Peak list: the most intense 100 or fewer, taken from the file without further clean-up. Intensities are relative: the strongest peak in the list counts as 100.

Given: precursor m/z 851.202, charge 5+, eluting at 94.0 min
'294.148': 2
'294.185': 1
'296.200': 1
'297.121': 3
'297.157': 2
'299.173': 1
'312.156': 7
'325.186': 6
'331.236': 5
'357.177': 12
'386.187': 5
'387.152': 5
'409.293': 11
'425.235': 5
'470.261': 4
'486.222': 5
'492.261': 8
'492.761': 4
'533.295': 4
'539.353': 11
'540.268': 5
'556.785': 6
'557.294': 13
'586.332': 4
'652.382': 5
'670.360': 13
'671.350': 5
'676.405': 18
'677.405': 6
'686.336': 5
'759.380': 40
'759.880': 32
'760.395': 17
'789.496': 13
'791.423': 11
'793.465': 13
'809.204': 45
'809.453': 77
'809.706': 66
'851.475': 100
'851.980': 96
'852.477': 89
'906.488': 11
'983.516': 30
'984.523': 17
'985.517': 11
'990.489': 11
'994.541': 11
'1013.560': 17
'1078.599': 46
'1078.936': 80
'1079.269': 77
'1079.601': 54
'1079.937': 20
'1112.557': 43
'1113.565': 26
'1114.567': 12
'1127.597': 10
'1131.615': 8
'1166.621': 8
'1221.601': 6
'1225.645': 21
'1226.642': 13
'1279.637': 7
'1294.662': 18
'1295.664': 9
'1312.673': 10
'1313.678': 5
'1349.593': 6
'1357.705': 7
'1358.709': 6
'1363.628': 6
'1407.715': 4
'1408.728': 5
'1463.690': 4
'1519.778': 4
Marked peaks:
| m/z | ion |
|---|---|
| 331.236 | y3 |
| 533.295 | y5 |
| 670.360 | y6 |
| 906.488 | y8 |
| 759.380 | y14 2+ |
| 990.489 | y17 2+ |
| 387.152 | b4 |
| 486.222 | b5 |
| 386.187 | b7 2+ |
| 983.516 | b9 |
| 492.261 | b9 2+ |
| 1112.557 | b10 |
| 556.785 | b10 2+ |
| 1225.645 | b11 |
| 1312.673 | b12 |
| 1294.662 | b12-H2O |
| 1408.728 | b14-H2O |
| 357.177 | int AGEV |
| 492.761 | b9 2+ isotope |
| 759.880 | y14 2+ isotope |
| 984.523 | b9 isotope |
| 1113.565 | b10 isotope |
| 1114.567 | b10 2nd isotope |
| 1226.642 | b11 isotope |
| 1295.664 | b12-H2O isotope |
| 1313.678 | b12 isotope |
Match: (ac)-SAGEVERLVELSGGTGGDEEEEWLYGGPWDVHVHSDLAK
Match confidence: 0.90
PTMs: acetylation on the N-terminus
Molecular formula: C186H275N49O66
Calculated mass: 4250.9669 Da
Cleavages seen: 13 of 38
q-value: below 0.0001
From protein: Pre-mRNA 3'-end-processing factor FIP1 (Fip1l1, Q9D824)
Organism: Mus musculus

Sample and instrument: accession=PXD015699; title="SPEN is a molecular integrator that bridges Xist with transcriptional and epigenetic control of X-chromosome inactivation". Biological source: Mus musculus. Proteins were proteolysed with trypsin. Instrument: Q Exactive HF-X, HCD.